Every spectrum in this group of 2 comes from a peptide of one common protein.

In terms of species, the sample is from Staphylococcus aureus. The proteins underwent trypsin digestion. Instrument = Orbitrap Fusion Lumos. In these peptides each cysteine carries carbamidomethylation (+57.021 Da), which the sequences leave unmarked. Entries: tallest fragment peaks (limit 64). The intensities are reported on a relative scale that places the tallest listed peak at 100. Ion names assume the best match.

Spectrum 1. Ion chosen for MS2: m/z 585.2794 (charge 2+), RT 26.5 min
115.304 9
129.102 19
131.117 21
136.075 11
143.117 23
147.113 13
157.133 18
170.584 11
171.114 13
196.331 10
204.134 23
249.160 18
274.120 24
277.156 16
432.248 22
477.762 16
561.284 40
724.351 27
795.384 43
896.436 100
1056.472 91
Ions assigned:
| m/z | ion |
|---|---|
| 896.436 | y8+ |
| 1056.472 | y9+ |
| 795.384 | y7+ |
| 561.284 | y5+ |
| 724.351 | y6+ |
| 274.120 | b2+ |
| 204.134 | y2+ |
| 432.248 | y4+ |
| 129.102 | y1-H2O+ |
| 147.113 | y1+ |
| 136.075 | imm Y |
What it could be:
- ICTAYELDGK (confidence 99%)

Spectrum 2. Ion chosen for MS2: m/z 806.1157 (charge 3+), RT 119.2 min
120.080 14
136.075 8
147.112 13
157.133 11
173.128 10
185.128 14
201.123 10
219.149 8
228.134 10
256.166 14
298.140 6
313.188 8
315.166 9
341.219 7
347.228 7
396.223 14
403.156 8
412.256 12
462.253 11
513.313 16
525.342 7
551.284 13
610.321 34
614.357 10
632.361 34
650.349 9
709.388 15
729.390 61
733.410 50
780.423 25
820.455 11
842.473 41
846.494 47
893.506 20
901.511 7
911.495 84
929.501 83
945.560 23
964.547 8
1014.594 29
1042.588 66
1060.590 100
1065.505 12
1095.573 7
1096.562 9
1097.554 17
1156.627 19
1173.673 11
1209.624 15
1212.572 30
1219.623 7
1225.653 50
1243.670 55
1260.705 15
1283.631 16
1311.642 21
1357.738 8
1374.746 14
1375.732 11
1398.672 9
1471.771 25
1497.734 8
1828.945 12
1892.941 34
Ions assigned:
| m/z | ion |
|---|---|
| 1060.590 | y10+ |
| 911.495 | b9-H2O+ |
| 929.501 | b9+ |
| 1042.588 | b10+ |
| 729.390 | b7+ |
| 1243.670 | b12+ |
| 1225.653 | b12-H2O+ |
| 733.410 | y7+ |
| 846.494 | y8+ |
| 842.473 | b8+ |
| 632.361 | y6+ |
| 1014.594 | a10+ |
| 1471.771 | b14+ |
| 945.560 | y9+ |
| 1156.627 | b11+ |
| 513.313 | b5+ |
| 1260.705 | y12+ |
| 120.080 | b2-NH3++ |
| 1374.746 | y13+ |
| 147.112 | y1+ |
| 462.253 | y4+ |
| 1173.673 | y11+ |
| 614.357 | b6+ |
| 228.134 | internal IN |
| 201.123 | internal LS |
| 173.128 | internal LS-CO |
| 315.166 | internal SIN |
| 1357.738 | y13-NH3+ |
| 901.511 | a9+ |
| 347.228 | y3+ |
What it could be:
- RVSGITDLSINSIDVLTGLDTVK (confidence 99%)
Probable co-eluting peptide: AIAVGIPGIQVDGM[Oxidation]DALAVYQATK, charge 3, m/z 806.43; its peaks: b2+ 185.128, b3+ 256.166, b5+ 412.256, b6+ 525.342, y5+ 610.321, y6+ 709.388, y7+ 780.423, y8+ 893.506, y9+ 964.547, y12+ 1283.631, y18+ 1892.941

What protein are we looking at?
Adenylosuccinate synthetase (purA, P65884).

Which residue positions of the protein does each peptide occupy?
RVSGITDLSINSIDVLTGLDTVK (319-341), ICTAYELDGK (342-351).

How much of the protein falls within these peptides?
Of 427 residues, they cover 33 (8%).